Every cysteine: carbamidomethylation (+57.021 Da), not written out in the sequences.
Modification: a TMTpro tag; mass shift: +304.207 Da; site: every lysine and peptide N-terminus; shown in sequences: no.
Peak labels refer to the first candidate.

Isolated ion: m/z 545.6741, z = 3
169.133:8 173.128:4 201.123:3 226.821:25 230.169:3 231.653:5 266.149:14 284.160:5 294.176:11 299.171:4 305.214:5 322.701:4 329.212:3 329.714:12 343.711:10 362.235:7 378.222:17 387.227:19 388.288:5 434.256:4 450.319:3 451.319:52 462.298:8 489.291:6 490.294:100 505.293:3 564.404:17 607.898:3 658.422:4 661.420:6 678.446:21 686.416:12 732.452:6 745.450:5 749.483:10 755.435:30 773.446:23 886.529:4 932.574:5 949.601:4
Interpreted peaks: 451.319 -> y1 | 564.404 -> y2 | 678.446 -> y3 | 749.483 -> y4 | 949.601 -> y6 | 362.235 -> b1 | 490.294 -> b2 | 686.416 -> b4 | 773.446 -> b5 | 886.529 -> b6 | 661.420 -> y3-NH3 | 732.452 -> y4-NH3 | 932.574 -> y6-NH3 | 755.435 -> b5-H2O | 462.298 -> a2 | 658.422 -> a4 | 745.450 -> a5 | 173.128 -> internal SL-CO | 201.123 -> internal SL | 266.149 -> internal PVS-H2O | 284.160 -> internal PVS | 299.171 -> internal LAN | 305.214 -> tag ion
Hits: {"GQPVSLANLK": "almost certain"}
Modified residues: only the fixed ones | Calculated monoisotopic mass: 1634.0012 Da | Share of listed intensity explained: 71% | Bond coverage: 8 of 9 | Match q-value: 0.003 | Peptide ends: one end was not made by the enzyme

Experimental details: The proteins had been digested by trypsin. The instrument was Orbitrap Fusion Lumos.